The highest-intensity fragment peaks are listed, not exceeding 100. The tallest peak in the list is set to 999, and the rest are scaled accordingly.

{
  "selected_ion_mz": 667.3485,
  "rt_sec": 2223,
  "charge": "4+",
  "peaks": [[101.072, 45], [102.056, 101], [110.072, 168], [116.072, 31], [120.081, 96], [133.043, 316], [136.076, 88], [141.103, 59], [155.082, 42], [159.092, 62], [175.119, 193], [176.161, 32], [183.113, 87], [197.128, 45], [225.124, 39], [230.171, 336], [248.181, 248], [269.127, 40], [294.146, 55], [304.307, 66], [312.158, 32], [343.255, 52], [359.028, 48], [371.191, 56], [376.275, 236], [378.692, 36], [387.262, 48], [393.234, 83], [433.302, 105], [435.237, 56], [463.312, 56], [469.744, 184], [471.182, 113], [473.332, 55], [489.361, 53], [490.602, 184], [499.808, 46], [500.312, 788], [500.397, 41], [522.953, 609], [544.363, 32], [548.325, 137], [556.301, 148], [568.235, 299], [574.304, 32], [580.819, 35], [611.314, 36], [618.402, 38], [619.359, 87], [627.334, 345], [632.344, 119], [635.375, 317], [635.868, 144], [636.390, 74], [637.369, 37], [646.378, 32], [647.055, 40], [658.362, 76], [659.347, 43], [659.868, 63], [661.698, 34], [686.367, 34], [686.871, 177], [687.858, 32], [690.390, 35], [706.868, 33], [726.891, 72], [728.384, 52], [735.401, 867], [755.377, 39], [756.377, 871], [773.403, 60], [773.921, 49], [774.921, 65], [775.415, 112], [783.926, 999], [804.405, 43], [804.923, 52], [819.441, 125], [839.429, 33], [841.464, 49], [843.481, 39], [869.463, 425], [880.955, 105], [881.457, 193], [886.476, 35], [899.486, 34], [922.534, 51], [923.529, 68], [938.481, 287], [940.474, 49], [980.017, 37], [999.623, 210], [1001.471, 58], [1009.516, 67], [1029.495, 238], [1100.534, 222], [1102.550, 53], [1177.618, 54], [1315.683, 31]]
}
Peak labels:
| m/z | ion |
|---|---|
| 175.119 | y1 +R |
| 387.262 | y4^2 +QLK[+229.1629] |
| 999.623 | y6 +PE |
| 500.312 | y6^2 |
| 658.362 | y9^2 +NSD |
| 686.871 | y10^2 +G |
| 735.401 | y11^2 +P |
| 490.602 | y11^3 |
| 783.926 | y12^2 +P |
| 522.953 | y12^3 |
| 819.441 | y13^2 +A |
| 393.234 | b1 +[+229.1629]-Y |
| 556.301 | b2 +Y |
| 627.334 | b3 +A |
| 756.377 | b4 +E |
| 869.463 | b5 +L |
| 1029.495 | b6 +C[+57.0215] |
| 1100.534 | b7 +A |
| 726.891 | y11-NH3^2 |
| 774.921 | y12-H2O^2 |
| 775.415 | y12-NH3^2 |
| 728.384 | a4 |
| 841.464 | a5 |
| 155.082 | internal-PG |
| 269.127 | internal-PGN |
| 371.191 | internal-EQL |
| 471.182 | internal-PGNSD |
| 568.235 | internal-PPGNSD |
| 101.072 | imm(Q) |
| 102.056 | imm(E) |
| 133.043 | imm(C(cam)) |
| 136.076 | imm(Y) |
| 230.171 | cleaved tag |
Shortlist: {"[+229.1629]-YYAELC[+57.0215]APPGNSDPEQLK[+229.1629]R": "very strong, 99%"}
Modified residues: a TMT 6/10/11-plex tag on the N-terminus, carbamidomethylation on C6 and a TMT 6/10/11-plex tag on K18
Calculated mass: 2665.3576 Da
Error: +2.7 ppm
Share of listed intensity explained: 63%
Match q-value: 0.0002
Protein's organism: Rattus norvegicus

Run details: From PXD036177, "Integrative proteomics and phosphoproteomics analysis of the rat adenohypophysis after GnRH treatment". Organism: Rattus norvegicus. The sample: material: adenohypophysis; multiplexed conditions: negative control and GnRH (gonadorelin) treated. The proteins were cleaved with trypsin. Acquisition: HCD on Q Exactive HF.